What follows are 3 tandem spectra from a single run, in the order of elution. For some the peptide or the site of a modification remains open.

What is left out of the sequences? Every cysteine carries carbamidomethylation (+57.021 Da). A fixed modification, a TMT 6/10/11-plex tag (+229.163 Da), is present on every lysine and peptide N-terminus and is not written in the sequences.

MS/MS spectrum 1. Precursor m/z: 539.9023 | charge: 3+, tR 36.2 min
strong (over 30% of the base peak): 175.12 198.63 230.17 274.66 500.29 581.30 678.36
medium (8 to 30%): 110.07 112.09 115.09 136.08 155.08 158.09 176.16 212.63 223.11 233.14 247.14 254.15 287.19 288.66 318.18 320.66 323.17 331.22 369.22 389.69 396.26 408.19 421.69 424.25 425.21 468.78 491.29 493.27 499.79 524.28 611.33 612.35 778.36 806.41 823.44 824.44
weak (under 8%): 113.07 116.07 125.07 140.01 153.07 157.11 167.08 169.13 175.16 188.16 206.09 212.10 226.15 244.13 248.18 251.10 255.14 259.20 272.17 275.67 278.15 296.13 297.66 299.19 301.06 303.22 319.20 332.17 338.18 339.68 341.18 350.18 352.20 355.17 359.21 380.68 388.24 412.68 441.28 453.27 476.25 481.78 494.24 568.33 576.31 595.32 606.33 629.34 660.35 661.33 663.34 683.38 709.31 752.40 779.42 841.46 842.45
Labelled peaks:
  110.07 imm. H
  112.09 imm. R-NH3
  136.08 imm. Y
  157.11 y(1)-H2O
  158.09 y(1)-NH3
  175.12 y(1)
  212.63 b(2)(2+)
  230.17 intact tag
  244.13 int. GVS
  247.14 b(3)-H3PO4(2+)
  254.15 int. PGV
  259.20 a(1)
  287.19 b(1)
  296.13 b(3)(2+)
  320.66 b(4)-H3PO4(2+)
  338.18 y(2)
  339.68 y(6)(2+)
  341.18 int. PGVS
  396.26 a(2)
  408.19 y(3)-NH3
  421.69 b(6)-H3PO4(2+)
  424.25 b(2)
  425.21 y(3)
  493.27 b(3)-H3PO4
  524.28 y(4)
  581.30 y(5)
  660.35 y(6)-H2O
  661.33 y(6)-NH3
  678.36 y(6)
Peptide call: GHS[Phospho]M[Oxidation]SDPGVSYR
How sure: 98%
Molecular formula: C61[13C]4H102N18[15N]O25PS; Bond coverage: 9 of 11; Cleavage: one end was not made by the enzyme

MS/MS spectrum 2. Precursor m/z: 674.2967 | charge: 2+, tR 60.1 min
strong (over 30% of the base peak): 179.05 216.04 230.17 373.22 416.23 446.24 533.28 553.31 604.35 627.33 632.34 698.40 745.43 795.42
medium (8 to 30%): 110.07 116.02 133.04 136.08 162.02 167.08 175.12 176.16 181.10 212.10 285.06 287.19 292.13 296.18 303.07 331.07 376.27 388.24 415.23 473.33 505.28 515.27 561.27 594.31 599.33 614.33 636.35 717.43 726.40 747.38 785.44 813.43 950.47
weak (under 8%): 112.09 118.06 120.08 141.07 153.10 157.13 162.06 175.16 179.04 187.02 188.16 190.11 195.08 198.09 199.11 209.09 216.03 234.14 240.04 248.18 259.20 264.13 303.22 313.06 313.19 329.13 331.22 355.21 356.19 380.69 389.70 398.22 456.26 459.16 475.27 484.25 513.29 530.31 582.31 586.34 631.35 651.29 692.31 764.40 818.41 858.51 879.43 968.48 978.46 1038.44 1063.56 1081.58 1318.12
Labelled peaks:
  133.04 imm. C(cam)
  136.08 imm. Y
  179.05 y(1)
  230.17 intact tag
  259.20 a(1)
  287.19 b(1)
  292.13 y(2)
  388.24 a(2)
  398.22 b(2)-H2O
  416.23 b(2)
  513.29 b(3)
  599.33 a(4)
  627.33 b(4)
  698.40 a(5)
  726.40 b(5)
  795.42 b(6)-H3PO4
  1038.44 b(7)-H2O
Peptide call: GEPNVS[Phospho]YIC
How sure: 55%
Also possible: GEPNVSY[Phospho]IC (prob. 45%)
The site of the modification is ambiguous.

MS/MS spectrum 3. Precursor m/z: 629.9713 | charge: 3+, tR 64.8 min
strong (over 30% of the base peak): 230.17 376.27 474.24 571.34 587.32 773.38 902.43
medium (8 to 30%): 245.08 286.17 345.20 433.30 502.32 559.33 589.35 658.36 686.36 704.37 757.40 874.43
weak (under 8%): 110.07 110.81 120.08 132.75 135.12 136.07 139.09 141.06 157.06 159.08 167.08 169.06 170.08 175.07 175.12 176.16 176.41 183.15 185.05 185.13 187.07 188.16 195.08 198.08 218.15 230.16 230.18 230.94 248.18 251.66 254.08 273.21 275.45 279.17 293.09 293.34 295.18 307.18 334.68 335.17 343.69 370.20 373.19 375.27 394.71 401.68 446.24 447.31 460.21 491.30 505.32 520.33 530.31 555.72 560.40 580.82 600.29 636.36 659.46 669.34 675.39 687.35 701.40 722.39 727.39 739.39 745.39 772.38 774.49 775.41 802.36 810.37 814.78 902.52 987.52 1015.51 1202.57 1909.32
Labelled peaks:
  159.08 int. AD-CO
  185.13 int. LA
  187.07 int. AD
  230.17 intact tag
  245.08 int. DE
  251.66 y(3)-H3PO4(2+)
  295.18 y(4)-H3PO4(2+)
  345.20 b(1)
  376.27 y(1)
  401.68 y(5)(2+)
  433.30 y(2)
  446.24 a(2)
  474.24 b(2)
  502.32 y(3)-H3PO4
  559.33 a(3)
  587.32 b(3)
  589.35 y(4)-H3PO4
  600.29 y(3)
  658.36 b(4)
  704.37 y(5)-H3PO4
  745.39 a(5)
  773.38 b(5)
  775.41 y(6)-H3PO4
  802.36 y(5)
  874.43 a(6)
  902.43 b(6)
  987.52 a(7)
  1015.51 b(7)
Peptide call: DELADEIAN[Deamidated]SS[Phospho]GK
How sure: 90%
Molecular formula: C70[13C]8H129N16[15N]2O33P; Bond coverage: 11 of 12

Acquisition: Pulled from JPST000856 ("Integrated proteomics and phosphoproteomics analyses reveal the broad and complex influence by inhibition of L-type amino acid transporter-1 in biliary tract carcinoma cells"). The sample analysed here came from Homo sapiens. Sample conditions: strain: KKU-100; material: biliary tract cancer cells; extract: IMAC phosphopeptide enrichment. The protease here was trypsin. What were the spectra measured on? Q Exactive.